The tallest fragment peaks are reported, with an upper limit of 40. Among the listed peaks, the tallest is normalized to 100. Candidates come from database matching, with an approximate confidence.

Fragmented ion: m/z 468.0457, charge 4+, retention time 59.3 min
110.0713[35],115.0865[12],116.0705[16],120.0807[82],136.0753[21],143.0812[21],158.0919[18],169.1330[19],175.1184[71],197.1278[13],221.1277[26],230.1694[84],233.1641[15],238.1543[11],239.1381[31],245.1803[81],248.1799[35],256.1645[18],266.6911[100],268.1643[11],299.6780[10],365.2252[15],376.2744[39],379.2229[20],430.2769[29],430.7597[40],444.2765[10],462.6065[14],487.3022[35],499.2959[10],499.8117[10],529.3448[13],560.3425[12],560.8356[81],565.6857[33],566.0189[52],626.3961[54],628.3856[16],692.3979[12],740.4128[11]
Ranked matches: none found
Precursor neutral mass: 1868.154 Da

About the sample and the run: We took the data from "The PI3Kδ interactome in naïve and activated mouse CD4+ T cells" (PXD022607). Origin (species): Mus musculus. The digest was prepared with trypsin. Precursors were fragmented using HCD; instrument: Q Exactive Plus.